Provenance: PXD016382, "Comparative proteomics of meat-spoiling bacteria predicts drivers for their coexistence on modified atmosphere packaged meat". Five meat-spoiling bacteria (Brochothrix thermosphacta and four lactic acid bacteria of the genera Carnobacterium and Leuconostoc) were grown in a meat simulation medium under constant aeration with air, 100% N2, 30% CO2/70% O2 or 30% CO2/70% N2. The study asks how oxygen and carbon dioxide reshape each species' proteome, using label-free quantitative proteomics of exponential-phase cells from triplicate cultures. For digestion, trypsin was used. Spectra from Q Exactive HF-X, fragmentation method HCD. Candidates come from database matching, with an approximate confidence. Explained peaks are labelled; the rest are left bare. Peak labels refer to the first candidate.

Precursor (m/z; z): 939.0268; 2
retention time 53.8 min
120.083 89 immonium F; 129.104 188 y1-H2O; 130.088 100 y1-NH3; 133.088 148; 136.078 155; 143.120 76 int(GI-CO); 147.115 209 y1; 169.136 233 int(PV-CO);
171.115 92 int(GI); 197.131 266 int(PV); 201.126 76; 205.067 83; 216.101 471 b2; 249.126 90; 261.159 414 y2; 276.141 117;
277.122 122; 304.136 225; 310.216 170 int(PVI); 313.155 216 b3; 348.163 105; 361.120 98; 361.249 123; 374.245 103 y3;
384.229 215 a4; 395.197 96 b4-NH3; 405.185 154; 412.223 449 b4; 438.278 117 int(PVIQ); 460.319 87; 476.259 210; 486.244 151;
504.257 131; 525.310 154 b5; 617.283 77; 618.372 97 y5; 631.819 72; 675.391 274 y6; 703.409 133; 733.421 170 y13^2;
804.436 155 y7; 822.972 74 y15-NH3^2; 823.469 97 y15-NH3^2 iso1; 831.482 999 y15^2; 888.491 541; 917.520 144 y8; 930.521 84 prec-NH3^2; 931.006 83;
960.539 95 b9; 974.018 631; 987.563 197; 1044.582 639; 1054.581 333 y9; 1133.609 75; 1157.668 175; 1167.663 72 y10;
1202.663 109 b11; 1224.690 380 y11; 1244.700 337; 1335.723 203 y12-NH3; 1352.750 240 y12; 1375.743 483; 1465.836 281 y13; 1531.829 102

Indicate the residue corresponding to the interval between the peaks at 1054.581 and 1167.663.
Peak-to-peak difference 113.082; matches leucine or isoleucine (L/I), residue mass 113.084.

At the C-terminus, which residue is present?
That is lysine (K).

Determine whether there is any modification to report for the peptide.
No.

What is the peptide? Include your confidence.
TNPVIQGIHLEGPFINK
Posterior probability: 99%
Looks chimeric with: SIM(ox)GVMSLGVGQGADVTIK, 2+, precursor 939.99. Ions: 201.13 (b2) | 348.16 (b3) | 361.25 (y3) | 405.19 (b4) | 460.32 (y4) | 504.26 (b5) | 703.41 (y7) | 888.49 (y9) | 987.56 (y10) | 1044.58 (y11) | 1157.67 (y12) | 1244.70 (y13) | 1375.74 (y14) | 1531.83 (y16)